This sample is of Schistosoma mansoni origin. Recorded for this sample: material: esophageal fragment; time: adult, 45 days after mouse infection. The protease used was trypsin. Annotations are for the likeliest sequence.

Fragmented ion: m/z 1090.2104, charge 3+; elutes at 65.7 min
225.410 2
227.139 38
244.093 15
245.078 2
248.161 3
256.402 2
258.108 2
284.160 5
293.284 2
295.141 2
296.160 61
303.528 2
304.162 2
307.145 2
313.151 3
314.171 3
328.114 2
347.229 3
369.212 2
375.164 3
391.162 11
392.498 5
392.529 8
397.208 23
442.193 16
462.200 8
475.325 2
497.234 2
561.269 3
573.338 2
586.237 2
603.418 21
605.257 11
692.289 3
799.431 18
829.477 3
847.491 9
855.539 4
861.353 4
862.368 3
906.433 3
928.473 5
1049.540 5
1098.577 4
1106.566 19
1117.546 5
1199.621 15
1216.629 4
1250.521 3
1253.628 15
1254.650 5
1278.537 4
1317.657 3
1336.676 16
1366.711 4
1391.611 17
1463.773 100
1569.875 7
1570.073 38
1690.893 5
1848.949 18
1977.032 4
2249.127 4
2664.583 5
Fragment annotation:
227.14,b2
245.08,DE internal
248.16,y2
258.11,QE internal
295.14,PSQ-H2O internal
296.16,b3-H2O
313.15,PSQ internal
314.17,b3
347.23,y3
397.21,b4-H2O
442.19,PSQE internal
475.33,y4
603.42,y5
605.26,PSQEY internal
692.29,PSQEYS internal
829.48,y7-H2O
847.49,y7
1049.54,y9
1106.57,y10
1253.63,y11
1366.71,y12
1463.77,y13
1690.89,y15
1848.95,y17
1977.03,y18
Proposed peptide: [+42.0106]-ALSTPSQEYSWQGTNLPLFGSDEDKKVTK, 99%
Modifications: acetylation on the N-terminus
Calculated monoisotopic mass: 3267.5936 Da
Mass error: +4.8 ppm
Matched intensity: 60%
Bond coverage: 15 of 28
Taxon: Schistosoma mansoni
Measured neutral mass: 3267.609 Da
Order not fixed by the main ion series: A1-L2, T4-W11, G13-T14, N15-L16, S21-D22, E23-D24, T28-K29